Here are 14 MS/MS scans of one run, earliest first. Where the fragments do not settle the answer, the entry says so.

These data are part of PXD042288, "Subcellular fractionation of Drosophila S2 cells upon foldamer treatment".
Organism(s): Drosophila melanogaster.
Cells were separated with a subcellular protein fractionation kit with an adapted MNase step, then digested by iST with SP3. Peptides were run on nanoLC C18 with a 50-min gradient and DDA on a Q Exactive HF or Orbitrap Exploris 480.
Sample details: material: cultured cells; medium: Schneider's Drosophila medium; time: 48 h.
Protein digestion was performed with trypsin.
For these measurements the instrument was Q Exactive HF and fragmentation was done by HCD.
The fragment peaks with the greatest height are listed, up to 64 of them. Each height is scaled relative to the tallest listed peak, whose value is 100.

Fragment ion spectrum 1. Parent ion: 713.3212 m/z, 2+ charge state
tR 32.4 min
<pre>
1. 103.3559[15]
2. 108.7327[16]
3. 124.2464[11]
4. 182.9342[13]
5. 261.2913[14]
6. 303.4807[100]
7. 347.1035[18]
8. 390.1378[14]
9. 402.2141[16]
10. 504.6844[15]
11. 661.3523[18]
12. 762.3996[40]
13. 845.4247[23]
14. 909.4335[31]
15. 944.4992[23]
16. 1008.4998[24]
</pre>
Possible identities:
#1 AC[+58.0055]GGAVM[+15.9949]TTANDIK | 90%
Protein match: T-complex protein 1 subunit eta (CCT7, Q9VHL2) | Protein's organism: Drosophila melanogaster
Ion assignments:
ion	m/z
b4	347.1035
y6	661.3523
y7	762.3996
y8	909.4335
y9-CH4SO	944.4992
y9	1008.4998

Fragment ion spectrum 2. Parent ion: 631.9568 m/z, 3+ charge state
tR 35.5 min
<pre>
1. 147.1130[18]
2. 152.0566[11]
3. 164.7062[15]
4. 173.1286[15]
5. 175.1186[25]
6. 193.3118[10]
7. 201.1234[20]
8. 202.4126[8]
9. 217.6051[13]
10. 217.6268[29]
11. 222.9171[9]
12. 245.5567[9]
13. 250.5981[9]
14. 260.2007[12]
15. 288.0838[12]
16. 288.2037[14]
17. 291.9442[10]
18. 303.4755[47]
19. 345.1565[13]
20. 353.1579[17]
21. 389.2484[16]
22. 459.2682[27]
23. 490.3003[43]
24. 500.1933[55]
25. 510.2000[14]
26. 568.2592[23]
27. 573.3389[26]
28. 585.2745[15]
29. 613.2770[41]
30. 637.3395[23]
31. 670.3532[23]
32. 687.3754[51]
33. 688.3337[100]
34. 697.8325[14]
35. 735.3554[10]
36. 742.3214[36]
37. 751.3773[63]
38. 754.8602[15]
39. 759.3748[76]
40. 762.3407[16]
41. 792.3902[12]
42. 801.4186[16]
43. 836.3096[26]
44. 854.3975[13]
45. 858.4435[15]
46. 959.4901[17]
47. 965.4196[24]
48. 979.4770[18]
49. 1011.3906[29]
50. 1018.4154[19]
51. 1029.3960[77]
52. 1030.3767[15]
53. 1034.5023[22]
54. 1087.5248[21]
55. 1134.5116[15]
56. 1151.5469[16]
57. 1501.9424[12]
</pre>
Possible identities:
#1 ADAQNGGEAVTVAGGDVGGAR with a sodium ion in place of a proton (+21.982 Da) (unlocalised) | 90%
Protein match: LD30155p (lost, Q9VN21) | Protein's organism: Drosophila melanogaster
Ion assignments:
ion	m/z
y1	175.1186
y5	459.2682
y8	688.3337
y16^2	697.8325
y17^2	754.8602
y9	759.3748
b9	836.3096
y19^2	854.3975
y10	858.4435
y11	959.4901
b11-H2O	1018.4154

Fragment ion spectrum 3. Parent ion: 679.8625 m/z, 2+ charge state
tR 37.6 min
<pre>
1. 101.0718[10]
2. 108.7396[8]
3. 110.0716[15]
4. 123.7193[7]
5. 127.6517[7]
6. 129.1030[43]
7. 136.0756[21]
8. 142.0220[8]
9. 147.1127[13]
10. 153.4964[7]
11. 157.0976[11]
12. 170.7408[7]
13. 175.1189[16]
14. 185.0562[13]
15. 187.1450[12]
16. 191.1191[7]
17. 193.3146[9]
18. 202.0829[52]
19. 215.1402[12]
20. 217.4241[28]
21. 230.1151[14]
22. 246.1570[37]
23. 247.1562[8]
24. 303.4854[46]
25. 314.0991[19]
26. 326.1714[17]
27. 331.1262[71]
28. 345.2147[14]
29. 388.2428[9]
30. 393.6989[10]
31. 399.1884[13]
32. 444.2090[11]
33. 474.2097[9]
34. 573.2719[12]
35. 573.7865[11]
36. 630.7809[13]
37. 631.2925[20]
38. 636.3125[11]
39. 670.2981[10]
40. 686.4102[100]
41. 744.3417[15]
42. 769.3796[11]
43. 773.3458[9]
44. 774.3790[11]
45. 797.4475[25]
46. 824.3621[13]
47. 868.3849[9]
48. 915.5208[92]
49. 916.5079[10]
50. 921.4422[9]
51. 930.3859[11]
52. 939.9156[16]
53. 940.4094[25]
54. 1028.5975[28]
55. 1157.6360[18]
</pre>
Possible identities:
#1 SNEITQPVETIK | 90%
Intensity explained: 52%
Ion assignments:
ion	m/z
Q immonium	101.0718
y1-H2O	129.1030
y1	147.1127
b2-NH3	185.0562
int. IT-CO	187.1450
b2	202.0829
int. IT	215.1402
int. TQ	230.1151
b3-NH3	314.0991
int. PVE	326.1714
b3	331.1262
b4	444.2090
y6	686.4102
y7-NH3	797.4475
y8	915.5208
y9	1028.5975
y10	1157.6360

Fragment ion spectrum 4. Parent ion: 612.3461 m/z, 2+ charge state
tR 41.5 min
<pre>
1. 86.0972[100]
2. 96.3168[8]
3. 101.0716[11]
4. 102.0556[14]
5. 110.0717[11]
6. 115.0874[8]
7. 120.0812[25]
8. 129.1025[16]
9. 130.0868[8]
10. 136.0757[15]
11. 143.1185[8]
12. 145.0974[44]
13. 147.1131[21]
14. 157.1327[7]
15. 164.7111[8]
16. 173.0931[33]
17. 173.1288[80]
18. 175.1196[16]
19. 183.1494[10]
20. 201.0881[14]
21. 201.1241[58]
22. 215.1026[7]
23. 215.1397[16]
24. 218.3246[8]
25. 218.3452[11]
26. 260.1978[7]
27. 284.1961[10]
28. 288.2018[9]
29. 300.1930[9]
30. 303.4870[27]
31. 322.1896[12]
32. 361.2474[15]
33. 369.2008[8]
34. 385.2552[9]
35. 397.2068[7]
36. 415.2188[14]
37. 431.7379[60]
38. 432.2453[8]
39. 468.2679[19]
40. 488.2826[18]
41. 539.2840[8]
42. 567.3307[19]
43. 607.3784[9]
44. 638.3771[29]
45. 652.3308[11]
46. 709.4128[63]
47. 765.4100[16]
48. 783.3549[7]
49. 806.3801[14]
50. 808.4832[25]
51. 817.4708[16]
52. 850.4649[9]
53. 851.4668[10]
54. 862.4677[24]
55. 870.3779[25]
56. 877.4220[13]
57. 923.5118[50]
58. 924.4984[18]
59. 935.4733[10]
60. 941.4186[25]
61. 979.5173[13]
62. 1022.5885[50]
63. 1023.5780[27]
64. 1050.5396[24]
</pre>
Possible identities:
#1 TVVDVAAVVGHR selected as M+1 | 90%
Intensity explained: 35% | Protein match: RE41712p (Dmel\CG5292, Q9VEM0) | Protein's organism: Drosophila melanogaster
Ion assignments:
ion	m/z
H immonium	110.0717
a2	173.1288
y1	175.1196
b2	201.1241
b3	300.1930
y3	369.2008
b4-H2O	397.2068
b4	415.2188
y4	468.2679
y5	567.3307
y6	638.3771
y7	709.4128
y8	808.4832
y9	923.5118
y10	1022.5885

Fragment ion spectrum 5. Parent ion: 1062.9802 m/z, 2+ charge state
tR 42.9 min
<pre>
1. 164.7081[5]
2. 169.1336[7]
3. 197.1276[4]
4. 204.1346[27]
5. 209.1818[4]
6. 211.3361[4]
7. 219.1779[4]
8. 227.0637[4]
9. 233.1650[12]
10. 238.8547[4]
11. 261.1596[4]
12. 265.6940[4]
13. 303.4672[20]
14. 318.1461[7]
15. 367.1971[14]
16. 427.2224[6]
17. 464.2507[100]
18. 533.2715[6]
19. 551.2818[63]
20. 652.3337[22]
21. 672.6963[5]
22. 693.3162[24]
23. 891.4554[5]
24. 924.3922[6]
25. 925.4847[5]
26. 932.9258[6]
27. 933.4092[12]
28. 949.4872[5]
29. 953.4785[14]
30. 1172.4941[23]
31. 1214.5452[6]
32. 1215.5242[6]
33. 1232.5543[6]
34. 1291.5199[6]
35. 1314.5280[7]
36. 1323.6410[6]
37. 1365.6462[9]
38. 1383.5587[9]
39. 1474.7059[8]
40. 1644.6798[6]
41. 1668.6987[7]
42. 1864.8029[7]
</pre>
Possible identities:
#1 FLPVTEEHPTGNC[+47.9847]TSPYGK | 35%
Ion assignments:
ion	m/z
int. PV-CO	169.1336
int. PV	197.1276
y2	204.1346
a2	233.1650
b2	261.1596
int. PYG	318.1461
y3	367.1971
int. PVTE	427.2224
y4	464.2507
y5-H2O	533.2715
y5	551.2818
y6	652.3337
int. PVTEEH	693.3162
y17-NH3^2	924.3922
a8	925.4847
b8	953.4785
y11	1172.4941
y12-H2O	1291.5199
b15-NH3	1644.6798
y15	1668.6987
y17	1864.8029

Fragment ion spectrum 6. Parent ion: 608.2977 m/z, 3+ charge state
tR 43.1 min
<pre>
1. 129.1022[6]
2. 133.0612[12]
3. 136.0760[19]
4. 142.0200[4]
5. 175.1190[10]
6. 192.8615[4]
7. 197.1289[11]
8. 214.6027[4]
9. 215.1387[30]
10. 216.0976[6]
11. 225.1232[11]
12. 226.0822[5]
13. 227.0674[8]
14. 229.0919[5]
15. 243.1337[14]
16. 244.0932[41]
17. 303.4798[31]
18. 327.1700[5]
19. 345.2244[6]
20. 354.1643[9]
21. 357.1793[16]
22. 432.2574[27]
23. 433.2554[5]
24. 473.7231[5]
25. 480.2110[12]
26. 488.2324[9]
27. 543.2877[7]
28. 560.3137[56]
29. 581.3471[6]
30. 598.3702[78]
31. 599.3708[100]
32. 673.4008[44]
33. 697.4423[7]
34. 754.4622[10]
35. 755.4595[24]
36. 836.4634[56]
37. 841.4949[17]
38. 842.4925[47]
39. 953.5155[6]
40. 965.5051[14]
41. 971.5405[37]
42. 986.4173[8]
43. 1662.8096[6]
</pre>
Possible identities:
#1 DQLASNNNEYIQSVAR selected as M+1 | 99%
Intensity explained: 39% | Protein match: V-type proton ATPase subunit H (VhaSFD, Q9V3J1) | Protein's organism: Drosophila melanogaster
Ion assignments:
ion	m/z
Y immonium	136.0760
y1	175.1190
a2	216.0976
b2-H2O	226.0822
b2-NH3	227.0674
b2	244.0932
y3	345.2244
b3	357.1793
y4	432.2574
y5-NH3	543.2877
y5	560.3137
y6	673.4008
y7	836.4634
y8	965.5051
b9	986.4173

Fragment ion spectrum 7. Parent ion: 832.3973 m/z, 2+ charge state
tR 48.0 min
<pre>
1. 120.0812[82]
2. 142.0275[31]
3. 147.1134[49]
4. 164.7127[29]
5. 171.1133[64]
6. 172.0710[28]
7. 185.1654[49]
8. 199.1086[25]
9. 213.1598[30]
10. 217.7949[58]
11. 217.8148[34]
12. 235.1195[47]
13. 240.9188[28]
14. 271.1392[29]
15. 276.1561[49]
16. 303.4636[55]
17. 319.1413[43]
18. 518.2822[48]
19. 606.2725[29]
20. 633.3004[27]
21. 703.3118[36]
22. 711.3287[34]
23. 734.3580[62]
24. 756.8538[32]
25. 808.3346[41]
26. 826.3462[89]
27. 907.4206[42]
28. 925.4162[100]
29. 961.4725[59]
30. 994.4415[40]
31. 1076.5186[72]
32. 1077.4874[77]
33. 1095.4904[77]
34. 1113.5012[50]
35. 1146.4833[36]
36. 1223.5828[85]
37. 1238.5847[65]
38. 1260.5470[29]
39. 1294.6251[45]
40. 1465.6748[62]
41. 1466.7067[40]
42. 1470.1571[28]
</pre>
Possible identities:
#1 PTGNAFDQVTDLEEK | 99%
Intensity explained: 39%
Ion assignments:
ion	m/z
F immonium	120.0812
y1	147.1134
a2	171.1133
b2	199.1086
y2	276.1561
y4	518.2822
y5	633.3004
b7	703.3118
y6	734.3580
y8	961.4725
y9	1076.5186
b11	1146.4833
y10	1223.5828
y11	1294.6251
y13	1465.6748

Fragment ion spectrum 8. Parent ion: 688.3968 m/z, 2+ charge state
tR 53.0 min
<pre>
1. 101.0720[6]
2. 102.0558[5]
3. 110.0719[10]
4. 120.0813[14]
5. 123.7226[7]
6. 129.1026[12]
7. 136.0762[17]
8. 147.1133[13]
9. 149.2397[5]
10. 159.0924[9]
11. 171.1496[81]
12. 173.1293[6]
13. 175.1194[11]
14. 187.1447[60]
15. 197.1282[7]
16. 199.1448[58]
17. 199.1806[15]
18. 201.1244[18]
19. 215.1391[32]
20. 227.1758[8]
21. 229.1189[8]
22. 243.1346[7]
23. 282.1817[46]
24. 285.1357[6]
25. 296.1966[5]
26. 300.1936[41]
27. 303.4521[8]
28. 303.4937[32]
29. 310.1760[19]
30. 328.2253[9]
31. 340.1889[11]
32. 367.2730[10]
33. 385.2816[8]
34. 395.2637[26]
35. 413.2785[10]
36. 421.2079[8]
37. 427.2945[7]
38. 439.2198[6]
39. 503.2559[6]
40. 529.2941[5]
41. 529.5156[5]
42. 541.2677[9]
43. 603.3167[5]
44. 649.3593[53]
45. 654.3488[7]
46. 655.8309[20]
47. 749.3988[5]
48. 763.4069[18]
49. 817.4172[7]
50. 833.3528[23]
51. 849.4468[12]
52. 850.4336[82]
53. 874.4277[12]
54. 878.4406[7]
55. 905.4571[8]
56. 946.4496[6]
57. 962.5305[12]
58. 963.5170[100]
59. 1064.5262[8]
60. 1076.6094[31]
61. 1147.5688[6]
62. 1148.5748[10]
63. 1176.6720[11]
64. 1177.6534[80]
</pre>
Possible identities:
#1 VVTIISNPLQ[+0.9840]YK | 99%
Intensity explained: 74%
Ion assignments:
ion	m/z
y1-H2O	129.1026
Y immonium	136.0762
y1	147.1133
a2	171.1496
int. VT-CO	173.1293
int. TI-CO	187.1447
int. TI-H2O	197.1282
b2	199.1448
int. II-CO	199.1806
int. VT	201.1244
int. TI	215.1391
int. II	227.1758
int. LQ[+0.9840]	243.1346
b3-H2O	282.1817
b3	300.1936
y2	310.1760
int. TII	328.2253
int. PLQ[+0.9840]	340.1889
a4	385.2816
b4-H2O	395.2637
b4	413.2785
y3-H2O	421.2079
int. VTII	427.2945
y3	439.2198
int. PLQ[+0.9840]Y	503.2559
y5	649.3593
y6	763.4069
y7	850.4336
y8	963.5170
y9	1076.6094
y10	1177.6534

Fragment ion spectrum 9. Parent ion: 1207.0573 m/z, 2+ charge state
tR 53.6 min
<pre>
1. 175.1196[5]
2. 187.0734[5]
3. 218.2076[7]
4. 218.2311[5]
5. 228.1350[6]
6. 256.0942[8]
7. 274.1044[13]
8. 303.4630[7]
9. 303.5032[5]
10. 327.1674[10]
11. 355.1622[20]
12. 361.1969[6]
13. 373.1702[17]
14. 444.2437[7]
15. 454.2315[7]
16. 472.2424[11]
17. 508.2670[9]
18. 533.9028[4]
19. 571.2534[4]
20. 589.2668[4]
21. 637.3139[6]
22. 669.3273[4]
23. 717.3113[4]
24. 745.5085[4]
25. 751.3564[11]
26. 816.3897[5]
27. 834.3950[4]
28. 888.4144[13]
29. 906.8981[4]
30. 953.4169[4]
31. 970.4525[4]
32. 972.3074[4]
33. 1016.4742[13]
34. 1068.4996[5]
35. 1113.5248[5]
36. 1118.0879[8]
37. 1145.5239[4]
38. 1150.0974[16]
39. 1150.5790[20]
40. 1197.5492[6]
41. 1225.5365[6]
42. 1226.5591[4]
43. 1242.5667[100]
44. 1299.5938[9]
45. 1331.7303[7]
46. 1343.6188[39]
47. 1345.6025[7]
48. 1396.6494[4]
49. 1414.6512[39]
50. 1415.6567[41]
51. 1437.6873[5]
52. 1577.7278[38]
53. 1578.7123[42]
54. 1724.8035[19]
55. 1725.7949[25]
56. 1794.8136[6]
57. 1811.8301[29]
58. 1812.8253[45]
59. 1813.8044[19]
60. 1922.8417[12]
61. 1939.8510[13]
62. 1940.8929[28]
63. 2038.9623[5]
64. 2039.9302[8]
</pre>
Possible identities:
#1 ADSVVQSFYATPEQHNEFWR selected as M+2 | 99%
Intensity explained: 71% | Protein match: Glutathione S transferase O3 (GstO3, Q9VSL2) | Protein's organism: Drosophila melanogaster
Ion assignments:
ion	m/z
y1	175.1196
b2	187.0734
int. VQ	228.1350
b3-H2O	256.0942
b3	274.1044
b4-H2O	355.1622
y2	361.1969
b4	373.1702
a5	444.2437
b5-H2O	454.2315
b5	472.2424
y3	508.2670
y4	637.3139
b7-H2O	669.3273
y5	751.3564
b8-H2O	816.3897
b8	834.3950
y6	888.4144
y15^2	970.4525
y7	1016.4742
b10	1068.4996
y8	1145.5239
prec-NH3^2	1197.5492
y9-NH3	1225.5365
y9	1242.5667
y10	1343.6188
y11-H2O	1396.6494
y11	1414.6512
y11 13C	1415.6567
y12	1577.7278
y13	1724.8035
y13 13C	1725.7949
y14-NH3	1794.8136
y14	1811.8301
y14 13C	1812.8253
y15-NH3	1922.8417
y15	1939.8510
y16	2038.9623

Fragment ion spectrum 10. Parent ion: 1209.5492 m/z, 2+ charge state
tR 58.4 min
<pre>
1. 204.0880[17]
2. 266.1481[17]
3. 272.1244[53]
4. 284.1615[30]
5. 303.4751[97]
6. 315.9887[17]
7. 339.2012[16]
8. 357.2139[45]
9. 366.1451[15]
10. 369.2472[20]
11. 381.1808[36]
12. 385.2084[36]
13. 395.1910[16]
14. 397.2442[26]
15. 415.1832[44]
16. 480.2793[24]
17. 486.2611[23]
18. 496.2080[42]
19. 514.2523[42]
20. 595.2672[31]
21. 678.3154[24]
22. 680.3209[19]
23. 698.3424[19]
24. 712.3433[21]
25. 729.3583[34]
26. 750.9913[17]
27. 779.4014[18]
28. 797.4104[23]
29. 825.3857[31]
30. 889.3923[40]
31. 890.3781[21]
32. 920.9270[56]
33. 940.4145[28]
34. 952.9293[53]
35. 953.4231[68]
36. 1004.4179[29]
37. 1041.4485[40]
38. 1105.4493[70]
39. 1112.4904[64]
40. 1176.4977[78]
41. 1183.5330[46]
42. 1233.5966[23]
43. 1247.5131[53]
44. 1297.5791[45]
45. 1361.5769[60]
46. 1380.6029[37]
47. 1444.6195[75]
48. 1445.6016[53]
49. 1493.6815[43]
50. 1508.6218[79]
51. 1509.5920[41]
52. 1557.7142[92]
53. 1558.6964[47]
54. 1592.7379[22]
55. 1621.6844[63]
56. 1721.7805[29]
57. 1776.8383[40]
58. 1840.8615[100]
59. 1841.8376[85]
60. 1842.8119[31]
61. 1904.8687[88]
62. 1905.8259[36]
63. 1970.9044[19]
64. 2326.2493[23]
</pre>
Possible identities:
#1 VDGLEPSVIM[+15.9949]NAATDFMVDM[+31.9898]SK | 45%
#2 VDGLEPSVIM[+15.9949]NAATDFM[+31.9898]VDMSK | 40%
The doubt is over which residue is modified.
Protein match: Filamin-A (cher, Q9VEN1) | Protein's organism: Drosophila melanogaster
Ion assignments, taking the likeliest candidate:
ion	m/z
b3	272.1244
int. PSV	284.1615
a4	357.2139
b4	385.2084
int. PSVI	397.2442
int. DGLE	415.1832
a5	486.2611
b5	514.2523
b7-H2O	680.3209
b7	698.3424
b8-H2O	779.4014
b8	797.4104
y7	889.3923
y17-CH4SO^2	920.9270
y17^2	952.9293
y17^2 13C	953.4231
y8	1004.4179
y9	1105.4493
y10	1176.4977
y11	1247.5131
y12	1361.5769
y13-CH4SO	1444.6195
y13	1508.6218
y14	1621.6844
y17-CH4SO	1840.8615
y17	1904.8687

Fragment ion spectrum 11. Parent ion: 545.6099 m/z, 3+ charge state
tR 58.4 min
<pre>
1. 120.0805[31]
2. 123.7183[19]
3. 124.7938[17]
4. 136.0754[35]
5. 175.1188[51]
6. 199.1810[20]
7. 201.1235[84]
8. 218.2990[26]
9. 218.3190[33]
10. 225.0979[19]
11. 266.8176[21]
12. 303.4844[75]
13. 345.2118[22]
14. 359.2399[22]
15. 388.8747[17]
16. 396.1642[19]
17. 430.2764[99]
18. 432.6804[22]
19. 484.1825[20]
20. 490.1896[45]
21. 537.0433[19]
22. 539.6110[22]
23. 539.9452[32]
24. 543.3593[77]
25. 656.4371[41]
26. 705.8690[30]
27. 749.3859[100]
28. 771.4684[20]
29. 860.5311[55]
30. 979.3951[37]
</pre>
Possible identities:
#1 HSGNIGFEDILAIAR with a sodium ion in place of a proton (+21.982 Da); the site is not settled | 90%
Protein match: Large ribosomal subunit protein uL11 (RpL12, Q4V5X9) | Protein's organism: Drosophila melanogaster
Ion assignments:
ion	m/z
F immonium	120.0805
y1	175.1188
b2	225.0979
y3	359.2399
b4	396.1642
y4	430.2764
b8^2	432.6804
prec-H2O^3	539.6110
prec-H2O^3 13C	539.9452
y5	543.3593
y6	656.4371
y13^2	705.8690
y14^2	749.3859
y7	771.4684
b9	979.3951

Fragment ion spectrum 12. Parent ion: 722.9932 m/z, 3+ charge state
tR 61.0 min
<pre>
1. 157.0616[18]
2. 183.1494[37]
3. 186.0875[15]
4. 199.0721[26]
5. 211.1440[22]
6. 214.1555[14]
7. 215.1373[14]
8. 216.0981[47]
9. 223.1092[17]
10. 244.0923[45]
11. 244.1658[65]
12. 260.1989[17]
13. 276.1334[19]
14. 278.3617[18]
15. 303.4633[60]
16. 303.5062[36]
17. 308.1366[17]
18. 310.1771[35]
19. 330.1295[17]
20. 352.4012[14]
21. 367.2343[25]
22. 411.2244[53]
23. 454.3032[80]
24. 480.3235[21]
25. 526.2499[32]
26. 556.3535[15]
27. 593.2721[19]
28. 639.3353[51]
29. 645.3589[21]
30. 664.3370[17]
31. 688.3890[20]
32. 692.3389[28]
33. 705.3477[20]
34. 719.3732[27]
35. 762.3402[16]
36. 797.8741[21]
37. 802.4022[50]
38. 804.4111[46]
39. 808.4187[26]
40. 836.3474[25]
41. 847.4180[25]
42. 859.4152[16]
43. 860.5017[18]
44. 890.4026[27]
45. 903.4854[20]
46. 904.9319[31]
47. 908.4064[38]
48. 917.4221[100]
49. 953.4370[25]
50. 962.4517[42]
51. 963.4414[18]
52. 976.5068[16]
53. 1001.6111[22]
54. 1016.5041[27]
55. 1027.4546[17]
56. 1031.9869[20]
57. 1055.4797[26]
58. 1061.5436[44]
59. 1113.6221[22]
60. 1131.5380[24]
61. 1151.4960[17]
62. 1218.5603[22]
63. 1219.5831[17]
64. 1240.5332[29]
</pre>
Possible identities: none found

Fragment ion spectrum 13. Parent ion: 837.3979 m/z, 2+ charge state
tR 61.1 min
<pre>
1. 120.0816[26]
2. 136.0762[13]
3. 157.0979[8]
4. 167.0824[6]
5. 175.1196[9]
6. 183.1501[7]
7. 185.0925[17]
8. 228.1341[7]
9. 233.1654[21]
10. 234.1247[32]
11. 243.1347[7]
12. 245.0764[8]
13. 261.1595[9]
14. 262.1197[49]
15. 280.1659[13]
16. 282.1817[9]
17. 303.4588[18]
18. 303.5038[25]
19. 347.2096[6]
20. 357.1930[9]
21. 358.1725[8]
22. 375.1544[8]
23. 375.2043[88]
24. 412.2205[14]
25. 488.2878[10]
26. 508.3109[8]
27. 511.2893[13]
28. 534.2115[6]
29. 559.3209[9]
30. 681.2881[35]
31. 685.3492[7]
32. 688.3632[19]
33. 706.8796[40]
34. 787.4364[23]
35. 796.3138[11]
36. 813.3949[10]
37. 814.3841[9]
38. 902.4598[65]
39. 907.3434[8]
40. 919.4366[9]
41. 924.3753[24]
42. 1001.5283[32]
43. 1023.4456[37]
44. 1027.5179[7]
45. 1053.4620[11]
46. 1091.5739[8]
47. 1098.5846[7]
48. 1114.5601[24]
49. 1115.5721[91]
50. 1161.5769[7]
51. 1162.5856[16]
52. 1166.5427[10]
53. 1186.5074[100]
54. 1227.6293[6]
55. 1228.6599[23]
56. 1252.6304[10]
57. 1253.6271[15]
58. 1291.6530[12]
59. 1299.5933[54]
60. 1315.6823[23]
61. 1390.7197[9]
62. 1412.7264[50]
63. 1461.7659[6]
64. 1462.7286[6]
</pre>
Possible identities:
#1 NFLIYVQDFREDD | 99%
Intensity explained: 43% | Protein match: Rab GDP dissociation inhibitor (Gdi, Q24349) | Protein's organism: Drosophila melanogaster
Ion assignments:
ion	m/z
F immonium	120.0816
Y immonium	136.0762
int. VQ	228.1341
int. FL-CO	233.1654
a2	234.1247
int. ED	245.0764
int. FL	261.1595
b2	262.1197
a3	347.2096
b3-H2O	357.1930
b3	375.2043
b4	488.2878
y5	681.2881
y6	796.3138
y7-NH3	907.3434
y7	924.3753
y8	1023.4456
y9	1186.5074
y10	1299.5933

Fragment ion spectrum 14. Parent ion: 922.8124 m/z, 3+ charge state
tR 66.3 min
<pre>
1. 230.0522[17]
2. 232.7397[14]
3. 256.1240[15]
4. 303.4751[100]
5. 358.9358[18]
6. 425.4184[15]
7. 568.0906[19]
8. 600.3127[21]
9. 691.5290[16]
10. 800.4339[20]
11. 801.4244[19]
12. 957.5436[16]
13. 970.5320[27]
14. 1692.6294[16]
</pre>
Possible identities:
#1 EVAAAIAFLASDQASFTTGISLPVDGGR selected as M+2 | 60%
Ion assignments:
ion	m/z
y6	600.3127
y8	800.4339
b10	957.5436
y10	970.5320